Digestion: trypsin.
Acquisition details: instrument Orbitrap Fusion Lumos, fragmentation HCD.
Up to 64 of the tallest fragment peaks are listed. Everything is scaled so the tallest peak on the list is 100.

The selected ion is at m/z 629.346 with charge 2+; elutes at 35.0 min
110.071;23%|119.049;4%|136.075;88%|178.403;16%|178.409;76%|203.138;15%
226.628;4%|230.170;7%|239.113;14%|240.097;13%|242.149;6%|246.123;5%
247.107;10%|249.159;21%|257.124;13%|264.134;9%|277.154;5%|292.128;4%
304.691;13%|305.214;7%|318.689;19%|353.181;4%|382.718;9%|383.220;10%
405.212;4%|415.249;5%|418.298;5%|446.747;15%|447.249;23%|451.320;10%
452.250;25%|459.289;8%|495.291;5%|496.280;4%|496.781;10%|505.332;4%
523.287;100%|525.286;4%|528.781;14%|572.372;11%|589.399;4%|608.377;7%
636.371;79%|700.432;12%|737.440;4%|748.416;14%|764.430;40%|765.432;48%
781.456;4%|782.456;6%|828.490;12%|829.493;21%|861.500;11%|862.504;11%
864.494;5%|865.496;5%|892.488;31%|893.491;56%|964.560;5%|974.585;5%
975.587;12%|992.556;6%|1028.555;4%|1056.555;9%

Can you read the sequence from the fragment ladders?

The precursor's neutral mass is 1256.677 Da, given m/z 629.346 and charge 2+.

b series (read from the N-terminus; start 1.007, a proton):
b1 452.250: +451.243 = M(+15.99) with the terminal +304.21
b2 523.287: +71.037 = A
b3 636.371: +113.084 = L/I
b4 764.430: +128.059 = Q
b5 892.488: +128.058 = Q
From the last b ion up to MH+ less water: 347.19 = residues left unassigned

What the steps support is [TMTpro]-M[Oxidation]ALQQ[347.19]; they leave the rest open. Mass does not tell L from I, so L stands for either.

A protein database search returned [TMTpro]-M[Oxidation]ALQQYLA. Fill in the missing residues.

347.19 = YLA (calculated 347.185)
The peptide's calculated mass is 1256.676 Da.

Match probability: 99%
Peaks accounted for: 136.075 is imm. Y | 203.138 is y2 | 305.214 is intact tag | 405.212 is internal QYL | 452.250 is b1 | 459.289 is b2-CH4SO | 495.291 is a2 | 523.287 is b2 | 572.372 is b3-CH4SO | 608.377 is a3 | 636.371 is b3 | 700.432 is b4-CH4SO | 764.430 is b4 | 828.490 is b5-CH4SO | 864.494 is a5 | 865.496 is a5 iso1 | 892.488 is b5